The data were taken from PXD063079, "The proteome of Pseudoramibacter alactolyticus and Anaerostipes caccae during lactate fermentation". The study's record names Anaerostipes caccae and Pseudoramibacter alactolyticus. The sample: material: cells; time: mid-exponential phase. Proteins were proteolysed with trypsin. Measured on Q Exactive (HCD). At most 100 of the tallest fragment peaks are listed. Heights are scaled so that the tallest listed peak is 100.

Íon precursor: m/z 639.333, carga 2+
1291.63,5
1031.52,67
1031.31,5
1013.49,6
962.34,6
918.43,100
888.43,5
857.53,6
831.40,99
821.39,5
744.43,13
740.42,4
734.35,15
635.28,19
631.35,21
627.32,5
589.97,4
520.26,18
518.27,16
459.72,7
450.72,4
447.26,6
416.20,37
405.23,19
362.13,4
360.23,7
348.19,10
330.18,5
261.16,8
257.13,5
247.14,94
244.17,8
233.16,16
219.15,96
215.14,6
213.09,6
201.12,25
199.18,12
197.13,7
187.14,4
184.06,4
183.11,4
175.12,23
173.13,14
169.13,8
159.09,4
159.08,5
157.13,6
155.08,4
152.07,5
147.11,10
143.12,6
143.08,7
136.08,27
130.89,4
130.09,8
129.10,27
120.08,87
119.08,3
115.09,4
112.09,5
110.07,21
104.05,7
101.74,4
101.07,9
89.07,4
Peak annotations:
175.12 y1
405.23 y3
520.26 y4
635.28 y5
734.35 y6
831.40 y7
416.20 y7^2
918.43 y8
459.72 y8^2
1031.52 y9
247.14 b2
360.23 b3
447.26 b4
450.72 y8-H2O^2
219.15 a2
169.13 int. PV-CO
173.13 int. IS-CO
183.11 int. IS-H2O
197.13 int. PV
201.12 int. IS
233.16 int. FI-CO
261.16 int. FI
330.18 int. FIS-H2O
348.19 int. FIS
104.05 immonium M
112.09 immonium R-NH3
120.08 immonium F
Putative IDs: {"VFISPVDDVMR": 0.99}
Mods: none | Elemental formula: C57H92N14O17S | Explained intensity: 72% | Protein: Nitrogen regulatory protein P-II (ANACAC_00556, B0MAI1) | Order not shown by the fragments: V1-F2, V9-M10